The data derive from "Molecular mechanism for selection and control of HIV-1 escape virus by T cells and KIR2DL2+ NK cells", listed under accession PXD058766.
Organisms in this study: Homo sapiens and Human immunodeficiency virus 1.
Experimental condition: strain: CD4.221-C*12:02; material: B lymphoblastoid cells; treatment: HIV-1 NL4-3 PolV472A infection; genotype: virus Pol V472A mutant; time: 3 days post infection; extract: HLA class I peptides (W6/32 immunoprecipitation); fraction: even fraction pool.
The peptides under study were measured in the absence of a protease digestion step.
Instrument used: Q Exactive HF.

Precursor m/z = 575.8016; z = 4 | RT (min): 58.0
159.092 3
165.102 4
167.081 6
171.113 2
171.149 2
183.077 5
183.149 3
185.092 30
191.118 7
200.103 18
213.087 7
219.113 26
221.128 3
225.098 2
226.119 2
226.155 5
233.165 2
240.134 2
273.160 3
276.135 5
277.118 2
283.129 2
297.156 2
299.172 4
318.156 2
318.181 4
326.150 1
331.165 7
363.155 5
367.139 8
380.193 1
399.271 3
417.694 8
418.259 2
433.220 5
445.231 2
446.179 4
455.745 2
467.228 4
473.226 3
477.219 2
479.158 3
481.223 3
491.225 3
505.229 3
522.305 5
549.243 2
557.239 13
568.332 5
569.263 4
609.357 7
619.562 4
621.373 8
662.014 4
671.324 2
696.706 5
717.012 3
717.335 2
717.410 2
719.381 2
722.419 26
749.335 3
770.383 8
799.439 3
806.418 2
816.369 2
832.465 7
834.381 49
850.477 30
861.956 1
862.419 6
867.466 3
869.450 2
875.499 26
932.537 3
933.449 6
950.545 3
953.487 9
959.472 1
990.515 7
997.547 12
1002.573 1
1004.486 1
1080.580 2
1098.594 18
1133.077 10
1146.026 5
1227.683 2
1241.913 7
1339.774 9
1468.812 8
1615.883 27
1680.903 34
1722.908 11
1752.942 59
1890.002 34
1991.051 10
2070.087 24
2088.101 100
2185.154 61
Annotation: {"2088.101": "y17", "2185.154": "y18", "1752.942": "y14", "1890.002": "y15", "185.092": "a2", "850.477": "y7", "1615.883": "y13", "722.419": "y6", "2070.087": "y17-H2O", "1098.594": "y9", "997.547": "y8", "1991.051": "y16", "1339.774": "y11", "621.373": "y5", "1468.812": "y12", "832.465": "y7-H2O", "213.087": "b2", "522.305": "y4", "433.220": "int(PPTH)", "696.706": "y17^3", "276.135": "int(FQ)", "799.439": "y13-H2O^2", "749.335": "int(PTHHFE)", "473.226": "int(PTHH)", "277.118": "int(FE)", "1080.580": "y9-H2O"}
Proposed peptides:
- DPPTHHFELKTFQTVRIFS	near certain
Mods: none
Precursor error: +1.0 ppm
Backbone bonds with an ion: 14 of 18
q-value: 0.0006